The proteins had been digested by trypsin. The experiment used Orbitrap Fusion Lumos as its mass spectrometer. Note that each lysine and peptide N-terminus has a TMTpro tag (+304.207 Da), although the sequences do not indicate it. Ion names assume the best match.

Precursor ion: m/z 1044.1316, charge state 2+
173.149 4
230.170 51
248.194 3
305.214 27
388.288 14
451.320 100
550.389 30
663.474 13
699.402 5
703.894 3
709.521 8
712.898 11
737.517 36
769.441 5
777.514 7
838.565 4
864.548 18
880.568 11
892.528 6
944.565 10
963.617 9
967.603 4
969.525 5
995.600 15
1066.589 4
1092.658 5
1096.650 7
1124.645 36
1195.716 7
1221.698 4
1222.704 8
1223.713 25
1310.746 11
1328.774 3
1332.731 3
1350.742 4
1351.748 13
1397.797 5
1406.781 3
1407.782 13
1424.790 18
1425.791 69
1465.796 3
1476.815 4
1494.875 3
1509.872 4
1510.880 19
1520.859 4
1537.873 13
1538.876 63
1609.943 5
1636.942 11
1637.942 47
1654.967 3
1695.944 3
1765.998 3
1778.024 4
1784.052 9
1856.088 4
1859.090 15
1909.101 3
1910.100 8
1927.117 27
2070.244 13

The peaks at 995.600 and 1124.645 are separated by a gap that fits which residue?
Difference 129.045, in line with glutamate (E) (residue mass 129.043).

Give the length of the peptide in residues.
A total of 10 residues.

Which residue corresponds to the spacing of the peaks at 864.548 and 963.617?
The gap is 99.069, which matches valine (V), residue mass 99.068.

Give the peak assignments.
{"451.32": "y1 +K", "550.39": "y2 +V", "663.47": "y3 +L", "777.51": "y4 +N", "864.55": "y5 +S", "963.62": "y6 +V", "1092.66": "y7 +E", "1221.70": "y8 +E", "1350.74": "y9 +E", "737.52": "b1 +K", "995.60": "b3 +EE", "1124.65": "b4 +E", "1223.71": "b5 +V", "1310.75": "b6 +S", "1424.79": "b7 +N", "712.90": "b7^2+", "1537.87": "b8 +L", "769.44": "b8^2+", "1636.94": "b9 +V", "1332.73": "y9-H2O", "1406.78": "b7-H2O", "703.89": "b7-H2O^2+", "1520.86": "b8-NH3", "709.52": "a1", "838.57": "a2", "967.60": "a3", "1096.65": "a4", "1195.72": "a5", "1509.87": "a8", "305.21": "tag ion"}

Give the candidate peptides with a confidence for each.
KEEEVSNLVK
Certainty: confident
Competing matches: nothing close